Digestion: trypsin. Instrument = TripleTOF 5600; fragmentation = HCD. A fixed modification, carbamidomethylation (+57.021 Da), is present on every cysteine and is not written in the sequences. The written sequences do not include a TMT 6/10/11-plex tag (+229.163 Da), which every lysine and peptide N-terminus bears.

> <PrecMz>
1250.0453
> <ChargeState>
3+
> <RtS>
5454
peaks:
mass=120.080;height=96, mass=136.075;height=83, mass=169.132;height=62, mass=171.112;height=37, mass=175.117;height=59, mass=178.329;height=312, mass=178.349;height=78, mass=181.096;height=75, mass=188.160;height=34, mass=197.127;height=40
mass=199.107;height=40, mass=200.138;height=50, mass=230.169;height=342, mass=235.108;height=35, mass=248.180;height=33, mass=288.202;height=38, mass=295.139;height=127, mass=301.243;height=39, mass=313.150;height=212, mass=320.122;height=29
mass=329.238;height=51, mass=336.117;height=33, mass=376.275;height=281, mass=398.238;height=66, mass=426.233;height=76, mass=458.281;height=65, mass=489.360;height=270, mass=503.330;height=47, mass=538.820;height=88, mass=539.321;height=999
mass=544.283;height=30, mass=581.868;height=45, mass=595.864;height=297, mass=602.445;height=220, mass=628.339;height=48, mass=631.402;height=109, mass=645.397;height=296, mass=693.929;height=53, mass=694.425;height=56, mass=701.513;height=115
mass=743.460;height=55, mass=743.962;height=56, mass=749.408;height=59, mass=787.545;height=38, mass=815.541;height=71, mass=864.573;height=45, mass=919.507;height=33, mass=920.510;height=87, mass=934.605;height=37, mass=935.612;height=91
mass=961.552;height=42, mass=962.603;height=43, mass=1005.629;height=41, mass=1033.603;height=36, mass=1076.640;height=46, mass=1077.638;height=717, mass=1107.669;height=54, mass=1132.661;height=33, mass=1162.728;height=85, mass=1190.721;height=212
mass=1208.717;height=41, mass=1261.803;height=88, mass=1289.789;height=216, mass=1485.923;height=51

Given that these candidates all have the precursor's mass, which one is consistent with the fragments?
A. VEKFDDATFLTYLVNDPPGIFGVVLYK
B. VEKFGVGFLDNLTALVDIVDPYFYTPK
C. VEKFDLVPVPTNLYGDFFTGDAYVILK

VEKFDLVPVPTNLYGDFFTGDAYVILK, choice C. For the b and y ions, the match counts are 7 for A, 5 for B and 21 for C.

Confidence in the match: good
Peak labels: Imm-F (120.080), Imm-Y (136.075), int VP-CO (169.132), int PT-CO (171.112), int PT-H2O (181.096), int VP (197.127), int PT (199.107), intact tag (230.169), int AY (235.108), int PTN-H2O (295.139), a1+ (301.243), int PTN (313.150), int GDF (320.122), b1+ (329.238), int YGD (336.117), y1+ (376.275), int PTNL (426.233), b2+ (458.281), y2+ (489.360), b5++ (539.321), b6++ (595.864), y3+ (602.445), b7++ (645.397), b8++ (693.929), b8++ isotope (694.425), y4+ (701.513), b9++ (743.460), b9++ isotope (743.962), int EKFD (749.408), a3+ (787.545), b3+ (815.541), y5+ (864.573), y6+ (935.612), b4+ (962.603), y7-NH3+ (1033.603), b5+ (1077.638), y8+ (1107.669), a6+ (1162.728), b6+ (1190.721), y9+ (1208.717), b7+ (1289.789), b9+ (1485.923)